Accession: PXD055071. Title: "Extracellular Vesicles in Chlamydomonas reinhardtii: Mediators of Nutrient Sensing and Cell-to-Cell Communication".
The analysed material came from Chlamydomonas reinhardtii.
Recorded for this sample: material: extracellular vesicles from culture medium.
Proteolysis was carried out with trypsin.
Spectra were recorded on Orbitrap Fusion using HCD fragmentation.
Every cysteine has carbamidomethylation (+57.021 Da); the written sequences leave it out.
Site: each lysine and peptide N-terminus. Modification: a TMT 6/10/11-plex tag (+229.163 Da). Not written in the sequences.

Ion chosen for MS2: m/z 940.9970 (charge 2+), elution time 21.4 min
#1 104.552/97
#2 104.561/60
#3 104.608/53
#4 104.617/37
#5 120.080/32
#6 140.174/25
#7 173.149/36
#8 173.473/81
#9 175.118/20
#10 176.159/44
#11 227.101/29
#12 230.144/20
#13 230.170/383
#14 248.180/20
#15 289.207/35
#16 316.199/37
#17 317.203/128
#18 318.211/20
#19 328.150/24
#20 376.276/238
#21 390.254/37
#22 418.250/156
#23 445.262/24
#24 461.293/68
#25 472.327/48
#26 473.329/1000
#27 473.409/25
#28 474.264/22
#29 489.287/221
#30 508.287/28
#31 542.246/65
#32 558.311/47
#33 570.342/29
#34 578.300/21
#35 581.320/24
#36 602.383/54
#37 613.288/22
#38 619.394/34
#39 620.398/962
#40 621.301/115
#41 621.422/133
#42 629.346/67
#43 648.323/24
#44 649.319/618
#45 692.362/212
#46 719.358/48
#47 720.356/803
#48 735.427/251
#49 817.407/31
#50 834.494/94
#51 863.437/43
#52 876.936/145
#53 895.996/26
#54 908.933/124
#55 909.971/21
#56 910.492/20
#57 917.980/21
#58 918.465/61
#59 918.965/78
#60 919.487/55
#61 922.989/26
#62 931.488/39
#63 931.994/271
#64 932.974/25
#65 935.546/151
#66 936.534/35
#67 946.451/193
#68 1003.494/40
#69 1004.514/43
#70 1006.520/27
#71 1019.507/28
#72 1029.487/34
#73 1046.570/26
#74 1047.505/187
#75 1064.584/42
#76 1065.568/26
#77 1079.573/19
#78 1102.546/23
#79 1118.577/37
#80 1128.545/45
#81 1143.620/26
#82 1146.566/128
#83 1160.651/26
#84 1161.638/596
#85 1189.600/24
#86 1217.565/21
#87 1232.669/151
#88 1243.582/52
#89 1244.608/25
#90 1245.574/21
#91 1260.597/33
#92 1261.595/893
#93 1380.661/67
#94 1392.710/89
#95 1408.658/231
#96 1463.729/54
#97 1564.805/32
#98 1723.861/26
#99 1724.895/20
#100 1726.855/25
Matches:
* STACAPETVDFPK, probability 0.99
PTMs: only the fixed ones; Calculated monoisotopic mass: 1879.9755 Da; Backbone bonds with an ion: 12 of 12; Precursor neutral mass: 1879.979 Da
Explained peaks: 473.329: y2 | 620.398: y3 | 1261.595: b10 | 720.356: b5 | 649.319: b4 | 1161.638: y8 | 230.170: intact tag | 931.994: parent-18^2 | 735.427: y4 | 376.276: y1 | 1408.658: b11 | 489.287: b3 | 692.362: a5 | 946.451: b7 | 1047.505: b8 | 418.250: b2 | 1232.669: y9 | 935.546: y6 | 1146.566: b9 | 317.203: b1 | 834.494: y5 | 1392.710: y10 | 461.293: a3 | 1380.661: a11 | 542.246: internal PETVD | 602.383: y3-18 | 1463.729: y11 | 1243.582: b10-18 | 1064.584: y7 | 390.254: a2 | 1118.577: a9 | 289.207: a1 | 1029.487: b8-18 | 1564.805: y12 | 120.080: F immonium | 817.407: b6 | 227.101: internal PE | 1019.507: a8 | 1046.570: y7-18 | 1143.620: y8-18 | 581.320: y8^2 | 328.150: internal PET